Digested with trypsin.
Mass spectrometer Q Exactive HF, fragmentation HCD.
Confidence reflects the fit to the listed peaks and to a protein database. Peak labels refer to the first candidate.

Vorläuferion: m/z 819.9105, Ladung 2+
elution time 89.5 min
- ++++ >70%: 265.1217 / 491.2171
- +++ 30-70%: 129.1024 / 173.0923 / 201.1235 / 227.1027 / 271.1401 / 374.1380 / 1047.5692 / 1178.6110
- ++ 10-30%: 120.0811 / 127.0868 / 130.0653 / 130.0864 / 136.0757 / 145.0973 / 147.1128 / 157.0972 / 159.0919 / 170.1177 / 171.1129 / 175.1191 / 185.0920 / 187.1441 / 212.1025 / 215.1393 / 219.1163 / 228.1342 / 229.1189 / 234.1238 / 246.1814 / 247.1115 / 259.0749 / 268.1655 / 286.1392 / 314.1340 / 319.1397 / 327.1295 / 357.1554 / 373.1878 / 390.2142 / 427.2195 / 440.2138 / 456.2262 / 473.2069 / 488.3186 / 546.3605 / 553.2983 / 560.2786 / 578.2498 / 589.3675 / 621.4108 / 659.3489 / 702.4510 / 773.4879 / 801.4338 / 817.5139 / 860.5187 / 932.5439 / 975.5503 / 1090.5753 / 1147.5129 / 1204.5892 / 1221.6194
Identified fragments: 147.1128 -> y1, 246.1814 -> y2, 488.3186 -> y4, 589.3675 -> y5, 702.4510 -> y6, 773.4879 -> y7, 860.5187 -> y8, 975.5503 -> y9, 1090.5753 -> y10, 1221.6194 -> y11, 157.0972 -> b2, 271.1401 -> b3, 130.0864 -> y1-NH3, 1204.5892 -> y11-NH3, 129.1024 -> a2, 319.1397 -> internal GNF, 120.0811 -> imm. F
Top hit: VGNFMDDSAITAK[Carbamyl]VK
Certainty: high, 90%
PTMs: carbamylation on K13; Elemental formula: C70H115N19O24S; Monoisotopic mass: 1637.8083 Da; Matched intensity: 25%; Bond coverage: 12 of 14; Neutral mass: 1637.806 Da